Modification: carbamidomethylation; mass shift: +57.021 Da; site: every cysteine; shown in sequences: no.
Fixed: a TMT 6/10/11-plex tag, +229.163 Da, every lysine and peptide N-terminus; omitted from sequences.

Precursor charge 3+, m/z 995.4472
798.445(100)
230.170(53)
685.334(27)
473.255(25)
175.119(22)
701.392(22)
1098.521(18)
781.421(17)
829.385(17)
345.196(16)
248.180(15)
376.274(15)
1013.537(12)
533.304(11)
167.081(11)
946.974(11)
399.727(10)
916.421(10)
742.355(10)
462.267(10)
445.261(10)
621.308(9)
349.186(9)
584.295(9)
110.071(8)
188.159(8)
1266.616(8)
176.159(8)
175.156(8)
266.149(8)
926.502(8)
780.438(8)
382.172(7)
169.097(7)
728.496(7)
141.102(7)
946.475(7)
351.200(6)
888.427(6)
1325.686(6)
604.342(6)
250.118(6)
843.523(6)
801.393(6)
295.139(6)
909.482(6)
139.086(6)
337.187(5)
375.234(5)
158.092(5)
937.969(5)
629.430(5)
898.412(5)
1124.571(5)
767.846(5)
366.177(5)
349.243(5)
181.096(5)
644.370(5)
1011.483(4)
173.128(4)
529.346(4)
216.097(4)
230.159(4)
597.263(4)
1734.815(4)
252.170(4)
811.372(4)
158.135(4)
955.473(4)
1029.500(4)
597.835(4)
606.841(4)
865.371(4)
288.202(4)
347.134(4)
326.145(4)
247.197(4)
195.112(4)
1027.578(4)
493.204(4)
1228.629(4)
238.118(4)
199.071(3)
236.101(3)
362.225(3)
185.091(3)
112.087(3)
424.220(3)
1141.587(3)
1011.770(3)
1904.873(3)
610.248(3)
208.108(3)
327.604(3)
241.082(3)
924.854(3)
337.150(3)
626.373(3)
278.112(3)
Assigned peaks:
- y8, 798.445
- intact tag, 230.170
- b4, 685.334
- b2, 473.255
- y1, 175.119
- y7, 701.392
- b9-98, 1098.521
- y8-17, 781.421
- b6, 829.385
- b1, 345.196
- y10, 1013.537
- y5, 533.304
- PS-18 internal, 167.081
- y8^2, 399.727
- b7, 916.421
- b5, 742.355
- y4, 462.267
- a2, 445.261
- b11-98, 1266.616
- PPA internal, 266.149
- y9, 926.502
- y8-18, 780.438
- PA internal, 169.097
- PA-28 internal, 141.102
- y7^2, 351.200
- a7, 888.427
- y13, 1325.686
- y6, 604.342
- a6, 801.393
- y9-17, 909.482
- PPAA internal, 337.187
- y3, 375.234
- y1-17, 158.092
- b7-18, 898.412
- y11-17, 1124.571
- b8-18, 1011.483
- SQ internal, 216.097
- b6-18, 811.372
- b8, 1029.500
- y2, 288.202
- PP internal, 195.112
- y12, 1228.629
- PS internal, 185.091
- Imm-R-17, 112.087
- PPAAS internal, 424.220
- y11, 1141.587
ID: DQPDGSSLS(ph)PAQS(ph)PSQSQPPAASSLR
Match confidence: 0.99
Modified residues: phosphorylation on S9 and phosphorylation on S13; Molecular formula: C114[13C]4H193N34[15N]O51P2; Theoretical neutral mass: 2983.3164 Da; Error: +1.1 ppm; Backbone bonds with an ion: 20 of 25; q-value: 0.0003; Protein: Myosin phosphatase Rho-interacting protein (MPRIP, Q6WCQ1); Location: 212-237; Species: Homo sapiens

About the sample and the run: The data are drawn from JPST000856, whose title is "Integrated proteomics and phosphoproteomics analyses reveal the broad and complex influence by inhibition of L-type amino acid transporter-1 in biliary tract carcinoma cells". This sample is of Homo sapiens origin. Digestion enzyme: trypsin. Mass spectrometer: Q Exactive.